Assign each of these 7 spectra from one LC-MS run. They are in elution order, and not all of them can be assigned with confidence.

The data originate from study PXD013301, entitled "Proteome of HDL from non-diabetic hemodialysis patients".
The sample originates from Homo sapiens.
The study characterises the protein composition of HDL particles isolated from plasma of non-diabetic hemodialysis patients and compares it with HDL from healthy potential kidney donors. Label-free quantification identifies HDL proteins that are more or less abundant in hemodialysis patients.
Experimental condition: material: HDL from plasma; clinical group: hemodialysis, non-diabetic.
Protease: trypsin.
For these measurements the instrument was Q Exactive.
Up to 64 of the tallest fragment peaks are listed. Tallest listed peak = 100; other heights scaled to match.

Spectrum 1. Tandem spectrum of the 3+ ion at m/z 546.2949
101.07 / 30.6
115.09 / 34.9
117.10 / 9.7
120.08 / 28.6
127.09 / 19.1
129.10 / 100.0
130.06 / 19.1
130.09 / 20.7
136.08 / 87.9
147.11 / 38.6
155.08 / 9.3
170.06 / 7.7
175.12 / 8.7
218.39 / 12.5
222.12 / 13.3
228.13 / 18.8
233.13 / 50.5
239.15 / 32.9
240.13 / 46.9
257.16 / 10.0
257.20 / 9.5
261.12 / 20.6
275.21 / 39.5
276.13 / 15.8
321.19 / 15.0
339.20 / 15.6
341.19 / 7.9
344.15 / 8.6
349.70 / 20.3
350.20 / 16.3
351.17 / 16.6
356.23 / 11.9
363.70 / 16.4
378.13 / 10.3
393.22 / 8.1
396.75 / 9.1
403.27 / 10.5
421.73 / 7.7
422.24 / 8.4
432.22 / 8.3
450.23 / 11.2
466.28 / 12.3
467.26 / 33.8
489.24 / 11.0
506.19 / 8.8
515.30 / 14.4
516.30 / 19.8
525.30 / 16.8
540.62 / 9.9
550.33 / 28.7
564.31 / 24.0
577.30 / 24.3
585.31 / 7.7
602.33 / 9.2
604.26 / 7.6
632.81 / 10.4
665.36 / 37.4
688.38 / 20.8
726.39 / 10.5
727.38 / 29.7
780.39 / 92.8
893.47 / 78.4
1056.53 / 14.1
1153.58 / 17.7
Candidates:
#1 (+57.02)-AKVQPYLDDFQKK	fair
#2 AK(+57.02)VQPYLDDFQKK	speculative
Peaks accounted for for the first candidate: {"a(1)": 101.07, "b(2)-H2O^2": 120.08, "y(1)-H2O": 129.10, "y(1)-NH3": 130.09, "imm(Y)": 136.08, "y(1)": 147.11, "internal VQ": 228.13, "internal PY-CO": 233.13, "b(2)-H2O": 239.15, "b(2)-NH3": 240.13, "b(2)": 257.16, "y(2)-H2O": 257.20, "internal PY": 261.12, "y(2)": 275.21, "internal FQ": 276.13, "b(3)-NH3": 339.20, "internal LDD": 344.15, "b(3)": 356.23, "b(6)-H2O^2": 363.70, "internal DDF": 378.13, "y(3)": 403.27, "b(4)-H2O": 466.28, "b(4)-NH3": 467.26, "internal PYLD": 489.24, "internal DDFQ": 506.19, "p-NH3^3": 540.62, "y(4)": 550.33, "b(5)-NH3": 564.31, "y(9)^2": 577.30, "internal PYLDD": 604.26, "y(10)-NH3^2": 632.81, "y(5)": 665.36, "b(6)-H2O": 726.39, "b(6)-NH3": 727.38, "y(6)": 780.39, "y(7)": 893.47, "y(8)": 1056.53, "y(9)": 1153.58}

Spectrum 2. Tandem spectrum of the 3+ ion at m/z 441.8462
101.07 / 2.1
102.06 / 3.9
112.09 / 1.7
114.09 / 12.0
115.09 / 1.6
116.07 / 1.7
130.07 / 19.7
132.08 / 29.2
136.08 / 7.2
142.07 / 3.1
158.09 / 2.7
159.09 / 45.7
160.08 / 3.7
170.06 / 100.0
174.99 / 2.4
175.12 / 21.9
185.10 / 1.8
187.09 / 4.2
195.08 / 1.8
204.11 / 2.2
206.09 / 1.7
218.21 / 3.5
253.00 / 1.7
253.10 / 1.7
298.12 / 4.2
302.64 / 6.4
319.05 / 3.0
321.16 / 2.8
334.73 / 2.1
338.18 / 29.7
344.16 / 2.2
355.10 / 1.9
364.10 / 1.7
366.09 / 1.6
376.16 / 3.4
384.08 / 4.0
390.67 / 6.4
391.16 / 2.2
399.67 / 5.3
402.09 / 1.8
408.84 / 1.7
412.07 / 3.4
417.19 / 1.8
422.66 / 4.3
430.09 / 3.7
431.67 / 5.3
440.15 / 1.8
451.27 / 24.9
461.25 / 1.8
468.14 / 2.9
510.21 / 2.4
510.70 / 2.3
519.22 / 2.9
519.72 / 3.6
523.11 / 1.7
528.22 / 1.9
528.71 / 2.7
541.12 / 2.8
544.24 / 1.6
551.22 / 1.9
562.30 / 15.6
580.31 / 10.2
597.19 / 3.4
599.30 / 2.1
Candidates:
#1 WQEEM(+15.99)ELYR with an aluminium ion in place of three protons (+23.958 Da) (unlocalised)	good
Protein: Apolipoprotein A-I (APOA1, P02647)
Peaks accounted for: {"imm(Q)": 101.07, "imm(E)": 102.06, "imm(R-NH3)": 112.09, "imm(Y)": 136.08, "y(1)-NH3": 158.09, "imm(W)": 159.09, "y(1)": 175.12, "b(2)-NH3": 298.12, "y(2)-NH3": 321.16, "y(2)": 338.18, "internal E(+23.96)EM(+15.99)-H2O": 412.07, "internal E(+23.96)EM(+15.99)": 430.09, "a(3)": 440.15, "y(3)": 451.27, "b(3)": 468.14, "y(4)-H2O": 562.30, "y(4)": 580.31, "b(4)": 597.19}

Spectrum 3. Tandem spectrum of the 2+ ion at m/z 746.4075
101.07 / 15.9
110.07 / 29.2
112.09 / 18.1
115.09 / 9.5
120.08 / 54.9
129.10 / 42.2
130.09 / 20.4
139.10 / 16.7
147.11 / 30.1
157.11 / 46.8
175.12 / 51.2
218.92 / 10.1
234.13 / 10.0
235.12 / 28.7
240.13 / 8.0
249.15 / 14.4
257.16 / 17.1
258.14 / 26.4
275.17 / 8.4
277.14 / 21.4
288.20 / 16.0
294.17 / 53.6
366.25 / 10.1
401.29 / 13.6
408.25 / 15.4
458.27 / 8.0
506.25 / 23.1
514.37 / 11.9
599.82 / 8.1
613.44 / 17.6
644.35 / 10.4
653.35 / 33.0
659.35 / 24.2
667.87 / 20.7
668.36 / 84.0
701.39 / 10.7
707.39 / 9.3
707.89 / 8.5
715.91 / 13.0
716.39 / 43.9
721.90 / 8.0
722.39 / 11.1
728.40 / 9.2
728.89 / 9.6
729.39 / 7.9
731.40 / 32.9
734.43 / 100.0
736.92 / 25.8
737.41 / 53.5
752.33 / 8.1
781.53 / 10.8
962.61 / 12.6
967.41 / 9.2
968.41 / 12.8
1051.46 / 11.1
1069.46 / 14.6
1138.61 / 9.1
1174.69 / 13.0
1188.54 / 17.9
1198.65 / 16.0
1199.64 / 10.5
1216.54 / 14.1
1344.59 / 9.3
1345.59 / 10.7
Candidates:
#1 RHPDYSVVLLLR plus an aluminium ion in place of three protons (+23.958 Da), site not determined	good
Protein: Albumin (ALB, P02768)
Peaks accounted for: {"imm(H)": 110.07, "imm(R-NH3)": 112.09, "y(1)-H2O": 157.11, "y(1)": 175.12, "b(2)-NH3": 277.14, "y(2)": 288.20, "b(2)": 294.17, "y(3)": 401.29, "y(4)": 514.37, "y(10)^2": 599.82, "y(5)": 613.44, "b(11)^2": 659.35, "y(11)^2": 668.36, "p-H2O^2": 737.41, "y(7)-H2O": 781.53, "y(8)": 962.61, "y(10)": 1198.65}

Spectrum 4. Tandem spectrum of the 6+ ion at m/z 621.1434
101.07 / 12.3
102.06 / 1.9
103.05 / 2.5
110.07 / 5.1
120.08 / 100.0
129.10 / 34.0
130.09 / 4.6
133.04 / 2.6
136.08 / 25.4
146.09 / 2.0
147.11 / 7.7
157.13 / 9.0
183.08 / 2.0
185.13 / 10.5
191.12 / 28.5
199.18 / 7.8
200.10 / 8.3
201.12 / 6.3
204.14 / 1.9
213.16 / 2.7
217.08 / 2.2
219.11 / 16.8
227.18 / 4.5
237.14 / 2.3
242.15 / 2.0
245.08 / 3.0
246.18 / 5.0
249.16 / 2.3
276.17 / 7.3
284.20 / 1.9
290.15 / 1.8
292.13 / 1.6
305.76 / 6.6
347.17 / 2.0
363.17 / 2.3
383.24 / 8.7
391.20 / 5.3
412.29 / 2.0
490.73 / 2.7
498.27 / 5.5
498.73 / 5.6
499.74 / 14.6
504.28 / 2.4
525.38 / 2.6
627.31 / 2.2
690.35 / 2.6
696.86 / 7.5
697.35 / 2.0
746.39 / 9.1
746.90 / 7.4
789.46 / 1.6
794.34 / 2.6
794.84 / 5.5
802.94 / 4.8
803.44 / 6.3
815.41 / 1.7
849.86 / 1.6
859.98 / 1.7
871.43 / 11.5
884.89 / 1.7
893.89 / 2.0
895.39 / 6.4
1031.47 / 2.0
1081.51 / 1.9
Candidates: unidentified

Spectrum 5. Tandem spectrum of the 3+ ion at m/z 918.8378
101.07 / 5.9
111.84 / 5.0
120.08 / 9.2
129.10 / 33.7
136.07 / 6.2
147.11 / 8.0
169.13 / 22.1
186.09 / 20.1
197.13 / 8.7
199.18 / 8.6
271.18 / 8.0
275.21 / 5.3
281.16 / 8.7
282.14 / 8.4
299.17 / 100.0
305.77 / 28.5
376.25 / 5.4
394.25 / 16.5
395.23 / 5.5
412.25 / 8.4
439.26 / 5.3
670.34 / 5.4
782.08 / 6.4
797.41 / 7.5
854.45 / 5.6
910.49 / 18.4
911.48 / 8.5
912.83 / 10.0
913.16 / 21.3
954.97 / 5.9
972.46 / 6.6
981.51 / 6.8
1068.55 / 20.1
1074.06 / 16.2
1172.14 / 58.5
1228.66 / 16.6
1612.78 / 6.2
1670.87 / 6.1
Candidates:
#1 QGLLPVLESFKVS(+27.99)FLSALEEYTKK	speculative
#2 QGLLPVLES(+27.99)FKVSFLSALEEYTKK	speculative
#3 QGLLPVLESFK(+27.99)VSFLSALEEYTKK	speculative
Protein: Apolipoprotein A-I (APOA1, P02647)
Peaks accounted for for the first candidate: {"a(1)": 101.07, "imm(F)": 120.08, "y(1)-H2O": 129.10, "imm(Y)": 136.07, "y(1)": 147.11, "internal PV-CO": 169.13, "b(2)": 186.09, "internal PV": 197.13, "a(3)": 271.18, "y(2)": 275.21, "b(3)-H2O": 281.16, "b(3)-NH3": 282.14, "b(3)": 299.17, "y(3)": 376.25, "b(4)-H2O": 394.25, "b(4)-NH3": 395.23, "b(4)": 412.25, "internal PVLE": 439.26, "y(6)": 797.41, "y(7)": 910.49, "p-H2O^3": 912.83, "p-NH3^3": 913.16, "y(8)": 981.51, "y(9)": 1068.55, "y(18)^2": 1074.06, "y(20)^2": 1172.14, "y(21)^2": 1228.66, "y(14)": 1670.87}

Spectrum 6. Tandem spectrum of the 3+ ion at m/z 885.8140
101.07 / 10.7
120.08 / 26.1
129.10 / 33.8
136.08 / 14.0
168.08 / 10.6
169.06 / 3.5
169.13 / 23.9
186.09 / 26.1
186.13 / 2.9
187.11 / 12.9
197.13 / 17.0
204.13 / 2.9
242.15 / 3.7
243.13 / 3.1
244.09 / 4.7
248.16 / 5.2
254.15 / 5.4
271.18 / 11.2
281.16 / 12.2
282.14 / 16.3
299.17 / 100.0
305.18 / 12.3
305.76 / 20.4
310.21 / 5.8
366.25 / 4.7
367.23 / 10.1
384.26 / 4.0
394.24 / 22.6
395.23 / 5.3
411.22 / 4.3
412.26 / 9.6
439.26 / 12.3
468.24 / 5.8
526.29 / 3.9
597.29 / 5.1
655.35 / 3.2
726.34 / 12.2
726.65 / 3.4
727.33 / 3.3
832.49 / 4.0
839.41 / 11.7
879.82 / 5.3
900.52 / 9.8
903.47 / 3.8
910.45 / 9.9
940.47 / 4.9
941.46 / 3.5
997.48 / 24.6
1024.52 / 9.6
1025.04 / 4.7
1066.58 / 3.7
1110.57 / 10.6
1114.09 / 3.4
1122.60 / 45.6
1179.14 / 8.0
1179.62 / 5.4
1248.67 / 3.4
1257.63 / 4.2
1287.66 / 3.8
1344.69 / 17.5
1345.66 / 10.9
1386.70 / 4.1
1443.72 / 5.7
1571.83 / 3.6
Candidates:
#1 QGLLPVLESFKVSFLSALEEYTK(+57.02)	tentative
#2 QGLLPVLESFKVSFLSALEE(+57.02)YTK	speculative
Peaks accounted for for the first candidate: {"a(1)": 101.07, "imm(F)": 120.08, "imm(Y)": 136.08, "b(2)-H2O": 168.08, "b(2)-NH3": 169.06, "internal PV-CO": 169.13, "b(2)": 186.09, "y(1)-H2O": 186.13, "y(1)-NH3": 187.11, "internal PV": 197.13, "y(1)": 204.13, "internal LE": 243.13, "a(3)": 271.18, "b(3)-H2O": 281.16, "b(3)-NH3": 282.14, "b(3)": 299.17, "y(2)": 305.18, "internal LPV": 310.21, "a(4)": 384.26, "b(4)-H2O": 394.24, "b(4)-NH3": 395.23, "b(4)": 412.26, "internal PVLE": 439.26, "y(3)": 468.24, "internal PVLES": 526.29, "y(4)": 597.29, "y(5)": 726.34, "b(8)-H2O": 832.49, "y(6)": 839.41, "p-H2O^3": 879.82, "b(17)-NH3^2": 900.52, "y(15)^2": 903.47, "y(7)": 910.45, "y(8)": 997.48, "y(17)^2": 1024.52, "b(10)-H2O": 1066.58, "y(9)": 1110.57, "y(19)-NH3^2": 1114.09, "y(19)^2": 1122.60, "y(20)^2": 1179.14, "y(10)": 1257.63, "y(11)": 1344.69, "y(12)": 1443.72, "y(13)": 1571.83}

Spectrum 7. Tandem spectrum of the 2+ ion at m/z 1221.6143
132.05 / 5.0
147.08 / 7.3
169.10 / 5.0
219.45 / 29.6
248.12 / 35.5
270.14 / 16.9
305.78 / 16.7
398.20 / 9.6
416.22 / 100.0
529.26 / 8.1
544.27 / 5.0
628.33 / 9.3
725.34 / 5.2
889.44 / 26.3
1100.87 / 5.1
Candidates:
#1 (+57.02)-AGTELVNFLSYFVELGTQPATQ	speculative
#2 AGTE(+57.02)LVNFLSYFVELGTQPATQ	speculative
Peaks accounted for for the first candidate: {"y(1)": 147.08, "internal PA": 169.10, "y(2)": 248.12, "internal PAT": 270.14, "y(4)-H2O": 398.20, "y(4)": 416.22, "b(5)": 529.26, "y(5)": 544.27, "b(6)": 628.33, "b(7)-NH3": 725.34, "b(8)": 889.44}